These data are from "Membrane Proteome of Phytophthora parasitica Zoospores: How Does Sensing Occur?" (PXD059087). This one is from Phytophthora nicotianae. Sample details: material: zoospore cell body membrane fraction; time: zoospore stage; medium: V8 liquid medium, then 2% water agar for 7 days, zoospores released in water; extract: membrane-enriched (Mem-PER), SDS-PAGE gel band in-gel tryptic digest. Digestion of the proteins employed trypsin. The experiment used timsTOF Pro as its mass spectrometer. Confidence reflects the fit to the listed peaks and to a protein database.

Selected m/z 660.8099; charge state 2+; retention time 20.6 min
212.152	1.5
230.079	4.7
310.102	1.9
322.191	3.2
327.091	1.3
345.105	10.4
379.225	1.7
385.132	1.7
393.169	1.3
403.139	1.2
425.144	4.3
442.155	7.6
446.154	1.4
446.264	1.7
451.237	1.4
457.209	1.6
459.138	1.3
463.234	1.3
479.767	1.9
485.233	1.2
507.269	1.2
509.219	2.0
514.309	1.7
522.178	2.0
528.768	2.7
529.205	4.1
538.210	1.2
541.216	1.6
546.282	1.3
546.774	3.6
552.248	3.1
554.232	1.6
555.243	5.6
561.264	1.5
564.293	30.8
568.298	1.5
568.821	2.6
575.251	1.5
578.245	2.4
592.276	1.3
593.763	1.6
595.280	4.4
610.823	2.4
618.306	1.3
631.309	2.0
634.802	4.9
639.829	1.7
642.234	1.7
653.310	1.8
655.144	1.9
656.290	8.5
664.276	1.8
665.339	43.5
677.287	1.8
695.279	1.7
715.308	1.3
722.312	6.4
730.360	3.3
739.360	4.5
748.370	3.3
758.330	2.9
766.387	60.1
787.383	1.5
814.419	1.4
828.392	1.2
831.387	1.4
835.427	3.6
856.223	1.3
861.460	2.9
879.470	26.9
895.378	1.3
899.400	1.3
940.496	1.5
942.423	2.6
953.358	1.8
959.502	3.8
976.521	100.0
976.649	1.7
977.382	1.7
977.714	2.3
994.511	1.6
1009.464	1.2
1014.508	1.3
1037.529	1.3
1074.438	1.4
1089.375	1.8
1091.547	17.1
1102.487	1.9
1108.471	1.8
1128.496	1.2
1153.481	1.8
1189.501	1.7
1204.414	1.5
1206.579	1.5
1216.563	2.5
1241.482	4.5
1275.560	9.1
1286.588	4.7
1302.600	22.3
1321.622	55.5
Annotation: y2+ +FR at 322.191, y4+ +QG at 507.269, y5+ +G at 564.293, y6+ +T at 665.339, y7+ +T at 766.387, y8+ +L at 879.470, y9+ +P at 976.521, y10+ +D at 1091.547, y10++ at 546.282, y11+ +D at 1206.579, b2+ +ND at 230.079, b3+ +D at 345.105, b4+ +P at 442.155, b5+ +L at 555.243, b6+ +T at 656.290, b9+ +TGQ at 942.423, y7-H2O+ at 748.370, y8-H2O+ at 861.460, y9-NH3+ at 959.502, y9-H2O++ at 479.767, y11-NH3++ at 595.280, b3-H2O+ at 327.091, b5-NH3+ at 538.210, b11-H2O+ at 1128.496
Best hit: NDDPLTTGQGFR
Confidence in the match: high, 99%
Runners-up: none in contention
Modifications: none | Formula: C55H85N17O21 | Theoretical neutral mass: 1319.6106 Da | Share of listed intensity explained: 59% | Bonds covered: 10 of 11 | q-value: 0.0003 | Precursor neutral mass: 1319.605 Da | Order not fixed by the main ion series: F11-R12